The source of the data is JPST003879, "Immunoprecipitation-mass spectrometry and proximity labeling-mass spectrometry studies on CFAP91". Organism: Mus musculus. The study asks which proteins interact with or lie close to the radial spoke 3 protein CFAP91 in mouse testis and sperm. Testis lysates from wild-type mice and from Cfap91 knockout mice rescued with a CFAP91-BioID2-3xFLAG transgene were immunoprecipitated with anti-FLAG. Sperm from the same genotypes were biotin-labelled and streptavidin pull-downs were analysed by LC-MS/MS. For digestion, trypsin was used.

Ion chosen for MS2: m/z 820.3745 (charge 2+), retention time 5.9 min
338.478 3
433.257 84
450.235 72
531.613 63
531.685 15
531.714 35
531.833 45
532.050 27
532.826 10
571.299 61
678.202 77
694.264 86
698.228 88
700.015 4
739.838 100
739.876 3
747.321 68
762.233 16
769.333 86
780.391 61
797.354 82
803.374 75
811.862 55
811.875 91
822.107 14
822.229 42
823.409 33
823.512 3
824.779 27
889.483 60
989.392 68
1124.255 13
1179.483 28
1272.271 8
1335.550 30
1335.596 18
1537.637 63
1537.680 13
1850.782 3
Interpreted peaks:
  780.39 y7
  989.39 b7
  1335.55 b10 +AFQ
  747.32 b12^2 +GT
  811.86 p-NH3^2
Peptide: [Carbamidomethyl]-RLDEC[Carbamidomethyl]EEAFQGTK
How sure: 0.10
Also possible: RLDEC[Carbamidomethyl]E[Carbamidomethyl]EAFQGTK (prob. 0.10); RLDE[Carbamidomethyl]C[Carbamidomethyl]EEAFQGTK (prob. 0.10); RLD[Carbamidomethyl]EC[Carbamidomethyl]EEAFQGTK (prob. 0.05); another sequence or form (prob. 0.65)
Same sequence; the site is what is uncertain.
Precursor neutral mass: 1638.734 Da